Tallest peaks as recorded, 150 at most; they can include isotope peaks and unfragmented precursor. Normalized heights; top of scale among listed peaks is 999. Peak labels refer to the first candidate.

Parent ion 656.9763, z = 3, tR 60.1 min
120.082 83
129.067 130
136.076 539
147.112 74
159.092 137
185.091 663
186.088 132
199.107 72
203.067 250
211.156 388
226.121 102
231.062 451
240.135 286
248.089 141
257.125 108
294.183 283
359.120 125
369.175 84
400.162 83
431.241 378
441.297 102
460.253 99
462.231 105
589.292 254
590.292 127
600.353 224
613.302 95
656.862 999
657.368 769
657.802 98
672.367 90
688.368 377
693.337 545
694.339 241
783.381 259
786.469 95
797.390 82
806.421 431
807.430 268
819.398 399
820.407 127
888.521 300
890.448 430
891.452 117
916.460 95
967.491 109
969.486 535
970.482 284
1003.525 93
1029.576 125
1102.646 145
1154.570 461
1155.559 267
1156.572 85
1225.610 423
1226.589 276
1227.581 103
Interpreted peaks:
ion	m/z
y(1)	147.112
y(2)	294.183
y(3)	431.241
y(5)	693.337
y(6)	806.421
y(7)	969.486
y(9)	1154.570
y(10)	1225.610
y(10)++	613.302
b(2)	231.062
b(3)	359.120
y(14)-NH3++	797.390
a(2)	203.067
int. AG	129.067
int. QG	186.088
int. QQ	257.125
int. FDH	400.162
Imm-F	120.082
Imm-Y	136.076
y(5) 13C	694.339
y(6) 13C	807.430
y(7) 13C	970.482
Call: DDQQGTVAGQYIFDHFK - 0.99
Precursor error: +2.9 ppm | Explained intensity: 42% | Bonds covered: 10 of 16 | Protein: Leu/Ile/Val-binding protein homolog 1 (BruAb1_1767, Q57B99) | Residues whose order the peaks leave open: Q4-V7, G9-Q10, F13-D14

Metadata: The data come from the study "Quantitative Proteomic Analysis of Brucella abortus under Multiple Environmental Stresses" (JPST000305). Source species: Brucella abortus. Sample details: strain: 104-M; material: cells. Cleavage enzyme: trypsin. Measured on Q Exactive.